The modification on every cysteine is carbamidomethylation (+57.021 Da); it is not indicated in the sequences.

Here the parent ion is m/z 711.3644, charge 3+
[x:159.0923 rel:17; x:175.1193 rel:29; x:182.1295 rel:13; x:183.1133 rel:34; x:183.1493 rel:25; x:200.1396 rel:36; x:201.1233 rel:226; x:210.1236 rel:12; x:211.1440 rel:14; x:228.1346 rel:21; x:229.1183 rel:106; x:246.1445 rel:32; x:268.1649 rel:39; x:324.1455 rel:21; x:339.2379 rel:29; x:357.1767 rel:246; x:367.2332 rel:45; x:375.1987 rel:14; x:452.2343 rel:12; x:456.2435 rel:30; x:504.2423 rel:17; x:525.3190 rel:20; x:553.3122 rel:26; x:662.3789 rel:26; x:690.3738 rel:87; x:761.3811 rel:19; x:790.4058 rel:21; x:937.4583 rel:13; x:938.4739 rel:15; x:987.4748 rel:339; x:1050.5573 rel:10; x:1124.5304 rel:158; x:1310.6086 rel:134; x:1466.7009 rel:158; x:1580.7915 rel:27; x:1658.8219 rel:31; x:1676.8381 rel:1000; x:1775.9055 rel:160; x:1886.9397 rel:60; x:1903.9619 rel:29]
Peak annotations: 175.1193 = y1; 375.1987 = y3; 504.2423 = y4; 761.3811 = y6; 987.4748 = y8; 1124.5304 = y9; 1310.6086 = y10; 1466.7009 = y12; 1676.8381 = y14; 1775.9055 = y15; 1903.9619 = y16; 229.1183 = b2; 357.1767 = b3; 456.2435 = b4; 1658.8219 = y14-H2O; 1886.9397 = y16-NH3; 201.1233 = a2; 183.1493 = PI-CO internal; 200.1396 = QV-CO internal; 211.1440 = PI internal; 228.1346 = QV internal; 268.1649 = PIG internal; 324.1455 = WH internal; 367.2332 = VPIG internal; 553.3122 = PIGVW internal; 690.3738 = PIGVWH internal; 159.0923 = immonium W
Sequence: DIQVPIGVWHPEKEEAER
How sure: 0.99
Could also be: none in contention
Formula: C95H146N26O30
Share of listed intensity explained: 92%
Cleavages seen: 11 of 17
Protein: S-adenosyl-L-methionine-dependent methyltransferase (SMACR_12884, A0A8S8ZBU3)
Protein positions: 291-308
Organism: Sordaria macrospora
Observed mass: 2131.071 Da

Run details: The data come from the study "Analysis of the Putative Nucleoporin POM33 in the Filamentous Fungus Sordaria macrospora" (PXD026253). The sample was obtained from Sordaria macrospora. Conditions of this sample: material: mycelium; medium: biomalt maize medium (BMM), liquid; time: 3 days growth; extract: anti-TagRFP-T pulldown, in-gel tryptic digest. Digest: trypsin. MS instrument: Q Exactive HF. Fragment m/z values are singly charged equivalents where a charge could be assigned, and as recorded otherwise.